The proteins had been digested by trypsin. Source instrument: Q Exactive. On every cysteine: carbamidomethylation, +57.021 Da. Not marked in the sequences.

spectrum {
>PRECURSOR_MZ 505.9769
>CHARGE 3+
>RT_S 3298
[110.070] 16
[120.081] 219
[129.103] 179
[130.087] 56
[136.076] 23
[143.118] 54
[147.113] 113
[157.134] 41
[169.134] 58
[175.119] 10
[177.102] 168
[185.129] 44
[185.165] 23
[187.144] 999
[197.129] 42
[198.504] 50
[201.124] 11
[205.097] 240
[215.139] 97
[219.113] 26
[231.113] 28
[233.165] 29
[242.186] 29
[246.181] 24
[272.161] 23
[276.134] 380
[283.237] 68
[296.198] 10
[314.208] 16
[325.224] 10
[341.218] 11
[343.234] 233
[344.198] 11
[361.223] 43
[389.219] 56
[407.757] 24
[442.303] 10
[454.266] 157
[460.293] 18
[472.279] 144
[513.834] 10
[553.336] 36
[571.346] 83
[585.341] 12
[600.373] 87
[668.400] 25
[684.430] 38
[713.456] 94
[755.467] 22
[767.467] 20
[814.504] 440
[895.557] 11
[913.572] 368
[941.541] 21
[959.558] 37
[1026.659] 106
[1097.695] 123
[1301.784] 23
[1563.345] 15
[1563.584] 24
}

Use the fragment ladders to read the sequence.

Charge 3+ and m/z 505.9769 put the neutral mass of the precursor at 1514.909 Da.

Beginning at water plus a proton (19.018), read the y ions from the C-terminus:
y1 147.113: +128.095 = K
y2 246.181: +99.068 = V
y3 343.234: +97.053 = P
y4 472.279: +129.045 = E
y5 600.373: +128.094 = K
y6 713.456: +113.083 = L/I
y7 814.504: +101.048 = T
y8 913.572: +99.068 = V
y9 1026.659: +113.087 = L/I
y10 1097.695: +71.036 = A
y12 1301.784: +204.089 = perhaps F + G (order unknown)
Beyond the last y ion, up to the whole peptide (MH+): 214.13 = perhaps L/I + T (order unknown)

Start at 1.007 (a proton) and follow the b series from the N-terminus:
b2 215.139: +214.132 = perhaps L/I + T (order unknown)
b3 272.161: +57.022 = G

Given the precursor mass, the b ion at 272.161 and the y ion at 1097.695 break bonds that are 147.07 apart: F

What the steps support is {214.132}GFALVTLKEPVK; they leave the rest open. Leu and Ile weigh the same, so both are written L.

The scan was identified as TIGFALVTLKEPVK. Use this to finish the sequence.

Gap 214.132 -> TI (214.132)
Whole peptide: calculated 1514.907 Da, measured 1514.909.

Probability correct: 99%
Ion assignments: immonium F (120.08); y1-H2O (129.10); y1-NH3 (130.09); y1 (147.11); int(AL-CO) (157.13); int(GF-CO) (177.10); int(AL) (185.13); a2 (187.14); b2-H2O (197.13); int(VT) (201.12); int(GF) (205.10); b2 (215.14); int(FA) (219.11); int(LK) (242.19); y2 (246.18); b3 (272.16); int(GFA) (276.13); int(LVT-H2O) (296.20); int(LVT) (314.21); y3-H2O (325.22); y3 (343.23); int(IGFA) (389.22); y7++ (407.76); int(VTLK) (442.30); y4-H2O (454.27); y4 (472.28); y9++ (513.83); b6-H2O (585.34); y5 (600.37); y6 (713.46); y7 (814.50); y8-H2O (895.56); y8 (913.57); y9 (1026.66); y10 (1097.70); y12 (1301.78)